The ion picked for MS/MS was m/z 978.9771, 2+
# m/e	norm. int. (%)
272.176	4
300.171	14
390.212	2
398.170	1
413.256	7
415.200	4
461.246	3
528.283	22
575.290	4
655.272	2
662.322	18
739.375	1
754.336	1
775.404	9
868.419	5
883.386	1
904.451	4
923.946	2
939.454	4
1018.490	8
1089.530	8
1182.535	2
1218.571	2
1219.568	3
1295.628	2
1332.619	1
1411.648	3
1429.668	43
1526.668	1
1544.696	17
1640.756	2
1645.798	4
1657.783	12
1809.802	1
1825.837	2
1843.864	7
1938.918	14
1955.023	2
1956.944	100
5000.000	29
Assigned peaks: a2 272.176 | b2 300.171 | y3 390.212 | b3 413.256 | int(WLD) 415.200 | y4 461.246 | b4 528.283 | y5 575.290 | int(PNEANE) 655.272 | y6 662.322 | b6 739.375 | y7 775.404 | b7 868.419 | y8 904.451 | b8 939.454 | y9 1018.490 | y10 1089.530 | b10 1182.535 | y11 1218.571 | b11 1295.628 | y12 1332.619 | y13-18 1411.648 | y13 1429.668 | y14-18 1526.668 | y14 1544.696 | y15-17 1640.756 | y15 1657.783 | y16-18 1825.837 | y16 1843.864 | p 1956.944
Likeliest peptide: IWLDPNEANEISNANTR
Confidence: 99%
Other contenders: none
Mods: none | Precursor mass error: +3.0 ppm | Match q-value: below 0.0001 | From protein: Ribosomal protein L19 (EDS130_LOCUS11312, A0A814BMH3) | Location: 22-38 | Observed mass: 1955.940 Da

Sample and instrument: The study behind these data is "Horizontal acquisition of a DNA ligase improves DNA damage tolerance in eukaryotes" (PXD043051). The sample material stems from Adineta vaga. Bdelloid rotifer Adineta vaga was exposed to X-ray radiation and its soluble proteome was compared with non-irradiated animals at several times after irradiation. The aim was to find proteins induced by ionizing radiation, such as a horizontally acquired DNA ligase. Conditions of this sample: material: whole animal soluble protein extract. For digestion, trypsin was used. Spectrometer: timsTOF Pro.